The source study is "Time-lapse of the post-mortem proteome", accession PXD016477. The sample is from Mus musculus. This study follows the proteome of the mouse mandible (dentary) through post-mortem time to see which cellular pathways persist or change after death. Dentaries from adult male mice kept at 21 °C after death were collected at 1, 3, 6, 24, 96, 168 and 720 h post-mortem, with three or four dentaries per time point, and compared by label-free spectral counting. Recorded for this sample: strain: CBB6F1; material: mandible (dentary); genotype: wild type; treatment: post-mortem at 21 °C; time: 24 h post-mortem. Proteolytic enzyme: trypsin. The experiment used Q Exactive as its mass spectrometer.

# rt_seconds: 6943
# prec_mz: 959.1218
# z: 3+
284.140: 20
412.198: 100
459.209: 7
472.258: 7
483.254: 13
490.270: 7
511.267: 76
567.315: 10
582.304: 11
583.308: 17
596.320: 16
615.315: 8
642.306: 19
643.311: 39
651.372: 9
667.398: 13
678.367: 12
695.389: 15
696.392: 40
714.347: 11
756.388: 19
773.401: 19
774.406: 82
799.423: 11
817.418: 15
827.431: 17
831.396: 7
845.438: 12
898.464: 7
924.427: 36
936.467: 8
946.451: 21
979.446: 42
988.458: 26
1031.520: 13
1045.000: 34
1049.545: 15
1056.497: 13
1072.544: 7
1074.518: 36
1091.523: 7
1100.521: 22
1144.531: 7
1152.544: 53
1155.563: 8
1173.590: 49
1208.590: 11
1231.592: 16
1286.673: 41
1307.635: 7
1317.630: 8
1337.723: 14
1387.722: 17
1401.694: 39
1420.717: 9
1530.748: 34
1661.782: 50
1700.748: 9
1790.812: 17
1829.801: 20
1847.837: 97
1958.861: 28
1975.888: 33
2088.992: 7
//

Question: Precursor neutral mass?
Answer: It is 2874.344 Da, since (m/z − 1.00728) × 3 gives that value.

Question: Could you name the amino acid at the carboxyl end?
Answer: That is lysine (K).

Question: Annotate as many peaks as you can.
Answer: 459.209 = b(4), 817.418 = y(7), 831.396 = y(14)(2+), 924.427 = y(16)(2+), 946.451 = y(8), 979.446 = y(17)-18(2+), 988.458 = y(17)(2+), 1045.000 = y(18)(2+), 1074.518 = y(9), 1100.521 = y(19)-17(2+), 1152.544 = y(20)(2+), 1173.590 = y(10), 1286.673 = y(11), 1401.694 = y(12), 1530.748 = y(13), 1661.782 = y(14), 1790.812 = y(15), 1847.837 = y(16), 1958.861 = y(17)-17, 1975.888 = y(17), 2088.992 = y(18)

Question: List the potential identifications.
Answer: LETDISQIQGEMEDIVQEARNAEEK - 99%

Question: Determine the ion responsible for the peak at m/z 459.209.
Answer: Identity of m/z 459.209: b(4) - the first 4 residues (LETD), charge 1+.

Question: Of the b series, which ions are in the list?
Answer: b4.

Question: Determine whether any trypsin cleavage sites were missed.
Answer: The enzyme failed to cut after R20, giving a count of 1.